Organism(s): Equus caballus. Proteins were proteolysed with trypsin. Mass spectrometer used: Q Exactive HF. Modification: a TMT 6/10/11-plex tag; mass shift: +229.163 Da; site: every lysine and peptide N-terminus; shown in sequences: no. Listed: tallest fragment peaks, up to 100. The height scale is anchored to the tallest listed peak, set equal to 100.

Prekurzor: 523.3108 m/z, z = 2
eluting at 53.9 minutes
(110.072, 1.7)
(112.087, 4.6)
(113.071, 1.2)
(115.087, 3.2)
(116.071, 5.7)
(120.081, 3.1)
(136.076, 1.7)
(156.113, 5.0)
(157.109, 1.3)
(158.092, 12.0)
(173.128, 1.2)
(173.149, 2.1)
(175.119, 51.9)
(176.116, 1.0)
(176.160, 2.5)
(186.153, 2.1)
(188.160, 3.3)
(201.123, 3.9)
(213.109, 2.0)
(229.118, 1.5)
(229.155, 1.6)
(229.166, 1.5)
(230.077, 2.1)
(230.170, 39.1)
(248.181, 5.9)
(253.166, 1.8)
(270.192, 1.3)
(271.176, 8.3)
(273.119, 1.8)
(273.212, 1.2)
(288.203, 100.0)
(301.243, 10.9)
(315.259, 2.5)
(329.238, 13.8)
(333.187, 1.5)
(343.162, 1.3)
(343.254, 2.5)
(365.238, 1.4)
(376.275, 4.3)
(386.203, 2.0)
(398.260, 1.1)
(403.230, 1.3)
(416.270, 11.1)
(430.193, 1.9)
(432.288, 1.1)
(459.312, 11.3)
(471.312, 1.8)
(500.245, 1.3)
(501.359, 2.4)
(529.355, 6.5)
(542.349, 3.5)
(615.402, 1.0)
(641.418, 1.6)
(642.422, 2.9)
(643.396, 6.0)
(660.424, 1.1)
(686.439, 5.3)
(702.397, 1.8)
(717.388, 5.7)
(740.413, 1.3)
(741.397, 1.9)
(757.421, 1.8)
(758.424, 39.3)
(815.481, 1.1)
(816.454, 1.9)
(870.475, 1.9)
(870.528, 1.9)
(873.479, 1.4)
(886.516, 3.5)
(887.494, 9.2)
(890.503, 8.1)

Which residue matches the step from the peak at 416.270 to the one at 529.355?
Observed 113.085, residue mass 113.084, matched to leucine or isoleucine (L/I).

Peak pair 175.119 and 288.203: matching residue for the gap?
Gap 113.084: leucine or isoleucine (L/I), residue mass 113.084.

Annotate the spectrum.
175.119 is y1; 288.203 is y2; 403.230 is y3; 717.388 is y6; 329.238 is b1; 416.270 is b2; 529.355 is b3; 643.396 is b4; 758.424 is b5; 157.109 is y1-H2O; 158.092 is y1-NH3; 270.192 is y2-H2O; 271.176 is y2-NH3; 386.203 is y3-NH3; 500.245 is y4-NH3; 398.260 is b2-H2O; 740.413 is b5-H2O; 741.397 is b5-NH3; 301.243 is a1; 501.359 is a3; 615.402 is a4; 173.128 is internal SL-CO; 201.123 is internal SL; 229.118 is internal DL; 230.077 is internal ND; 343.162 is internal LND; 430.193 is internal SLND; 112.087 is R-NH3 immonium; 230.170 is intact tag

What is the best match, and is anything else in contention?
1) VSLNDLR (confidence 0.99)

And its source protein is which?
MHC class I heavy chain (MHCB3, Q30484), residues 100 to 106.

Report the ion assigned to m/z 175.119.
The signal at m/z 175.119 is annotated y1: the last residue (R), charge 1+.